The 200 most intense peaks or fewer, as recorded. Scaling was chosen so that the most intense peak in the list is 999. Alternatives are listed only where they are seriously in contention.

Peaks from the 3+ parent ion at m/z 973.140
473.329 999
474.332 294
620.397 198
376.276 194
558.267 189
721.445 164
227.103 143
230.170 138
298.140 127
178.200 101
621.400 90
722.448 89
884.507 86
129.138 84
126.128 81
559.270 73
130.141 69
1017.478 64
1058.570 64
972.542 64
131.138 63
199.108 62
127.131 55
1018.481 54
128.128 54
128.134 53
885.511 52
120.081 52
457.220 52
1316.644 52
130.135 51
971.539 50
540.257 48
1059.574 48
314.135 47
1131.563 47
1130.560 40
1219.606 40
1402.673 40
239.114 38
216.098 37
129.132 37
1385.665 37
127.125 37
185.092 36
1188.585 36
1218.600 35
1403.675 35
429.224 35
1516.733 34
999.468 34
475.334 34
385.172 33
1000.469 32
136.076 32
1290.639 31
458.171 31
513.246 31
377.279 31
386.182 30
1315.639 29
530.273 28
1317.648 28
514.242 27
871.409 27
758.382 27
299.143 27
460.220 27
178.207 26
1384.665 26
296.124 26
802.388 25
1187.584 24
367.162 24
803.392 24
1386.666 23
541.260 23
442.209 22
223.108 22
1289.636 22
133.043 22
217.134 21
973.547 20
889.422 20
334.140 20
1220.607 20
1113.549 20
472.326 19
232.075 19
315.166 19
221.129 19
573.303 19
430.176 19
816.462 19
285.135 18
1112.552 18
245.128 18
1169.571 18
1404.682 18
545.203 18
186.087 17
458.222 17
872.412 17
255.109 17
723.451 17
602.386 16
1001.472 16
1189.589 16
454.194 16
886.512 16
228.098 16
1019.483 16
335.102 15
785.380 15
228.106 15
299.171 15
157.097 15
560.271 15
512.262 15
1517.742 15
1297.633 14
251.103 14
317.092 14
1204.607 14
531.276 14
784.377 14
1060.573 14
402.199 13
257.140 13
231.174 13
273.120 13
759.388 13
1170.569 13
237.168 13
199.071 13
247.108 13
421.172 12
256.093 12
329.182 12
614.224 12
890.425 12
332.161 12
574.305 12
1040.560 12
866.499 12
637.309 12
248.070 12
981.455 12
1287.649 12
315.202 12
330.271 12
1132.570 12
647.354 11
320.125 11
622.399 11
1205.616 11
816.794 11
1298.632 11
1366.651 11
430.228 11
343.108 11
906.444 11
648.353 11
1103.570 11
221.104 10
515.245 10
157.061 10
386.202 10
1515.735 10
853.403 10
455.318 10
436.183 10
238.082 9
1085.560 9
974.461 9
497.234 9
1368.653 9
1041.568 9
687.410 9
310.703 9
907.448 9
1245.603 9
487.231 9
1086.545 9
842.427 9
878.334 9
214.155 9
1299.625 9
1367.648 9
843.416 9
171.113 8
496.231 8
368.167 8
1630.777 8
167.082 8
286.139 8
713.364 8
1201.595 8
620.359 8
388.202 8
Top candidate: ATFHTPFSQLGQSPEAC[Carbamidomethyl]SSYTFPK[TMT6plex] (confidence 99%)
Modified residues: carbamidomethylation on C17 and a TMT 6/10/11-plex tag on K24 | Explained intensity: 84% | Cleavages seen: 18 of 23 | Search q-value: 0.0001 | Protein: Enoyl-CoA delta isomerase 2 (Eci2, Q9WUR2) | Taxon: Mus musculus
Assignments: {"473.329": "y2", "474.332": "y2 M+1", "620.397": "y3", "376.276": "y1", "558.267": "b5", "721.445": "y4", "227.103": "int PE", "230.170": "cleaved tag", "298.140": "int PEA", "621.400": "y3 M+1", "722.448": "y4 M+1", "884.507": "y5", "129.138": "reporter", "126.128": "reporter", "559.270": "b5 M+1", "130.141": "reporter", "1017.478": "b9", "1058.570": "y7", "131.138": "reporter", "199.108": "int TP", "127.131": "reporter", "1018.481": "b9 M+1", "128.128": "reporter", "128.134": "reporter", "885.511": "y5 M+1", "120.081": "imm(F)", "457.220": "b4", "130.135": "reporter", "971.539": "y6", "540.257": "b5-H2O", "1059.574": "y7 M+1", "314.135": "int SPE", "1131.563": "b10 M+1", "1130.560": "b10", "1219.606": "y8 M+1", "1402.673": "b13", "239.114": "int HT", "216.098": "int SQ", "129.132": "reporter", "1385.665": "b13-H2O M+1", "127.125": "reporter", "185.092": "int SP", "1218.600": "y8", "1403.675": "b13 M+1", "429.224": "a4", "999.468": "b9-H2O", "475.334": "y2 M+2", "385.172": "int SPEA", "1000.469": "b9-H2O M+1", "136.076": "imm(Y)", "1290.639": "y9 M+1", "458.171": "int PEAC[Carbamidomethyl]", "377.279": "y1 M+1", "386.182": "int TFH", "1315.639": "b12", "530.273": "a5", "871.409": "b8-H2O", "299.143": "int PEA M+1", "460.220": "int PFSQ", "1384.665": "b13-H2O", "296.124": "int SPE-H2O", "802.388": "b7", "1187.584": "b11", "803.392": "b7 M+1", "1386.666": "b13-H2O M+2", "541.260": "b5-H2O M+1", "223.108": "int SY-CO", "1289.636": "y9", "133.043": "imm(C(cam))", "217.134": "int PF-CO", "889.422": "b8", "1220.607": "y8 M+2", "1113.549": "b10-H2O M+1", "232.075": "int AC[Carbamidomethyl]", "573.303": "int PFSQL", "285.135": "int FH", "1112.552": "b10-H2O", "245.128": "int PF", "1169.571": "b11-H2O", "1404.682": "b13 M+2", "545.203": "int PEAC[Carbamidomethyl]S", "186.087": "int GQ", "458.222": "b4 M+1", "872.412": "b8-H2O M+1", "255.109": "int GQS-H2O", "723.451": "y4 M+2", "602.386": "y3-H2O", "1001.472": "b9-H2O M+2", "886.512": "y5 M+2", "1019.483": "b9 M+2", "335.102": "int C[Carbamidomethyl]SS", "228.106": "int PE M+1", "299.171": "int QLG", "157.097": "int SP-CO", "560.271": "b5 M+2", "1297.633": "b12-H2O", "251.103": "int SY", "317.092": "int C[Carbamidomethyl]SS-H2O", "531.276": "a5 M+1", "784.377": "b7-H2O", "1060.573": "y7 M+2", "257.140": "int FH-CO", "231.174": "cleaved tag M+1", "273.120": "int GQS", "1170.569": "b11-H2O M+1", "237.168": "y2^2+", "329.182": "int SQL", "890.425": "b8 M+1", "332.161": "int PFS", "574.305": "int PFSQL M+1", "1040.560": "y7-H2O", "866.499": "y5-H2O", "637.309": "b6-H2O", "248.070": "int C[Carbamidomethyl]S", "1287.649": "a12", "1132.570": "b10 M+2", "622.399": "y3 M+2", "1298.632": "b12-H2O M+1", "430.228": "a4 M+1", "221.104": "int HT-H2O", "386.202": "int SQLG", "1515.735": "y11", "455.318": "y2-H2O", "1041.568": "y7-H2O M+1", "310.703": "y3^2+", "487.231": "int TFHT", "1299.625": "b12-H2O M+2", "171.113": "int LG", "167.082": "int SP-H2O", "286.139": "int FH M+1"}

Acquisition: The sample comes from Mus musculus. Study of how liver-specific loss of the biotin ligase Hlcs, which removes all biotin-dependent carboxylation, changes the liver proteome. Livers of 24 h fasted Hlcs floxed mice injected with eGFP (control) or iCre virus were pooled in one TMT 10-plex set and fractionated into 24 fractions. Recorded for this sample: run type: fraction series; material: liver; genotype: Hlcs floxed; time: 24 h fasted; tmt mix: eGFP-injected control and iCre-injected Hlcs liver knockout; fraction: 5. The enzyme used for digestion was trypsin. Precursors were fragmented using HCD; instrument: Orbitrap Fusion Lumos.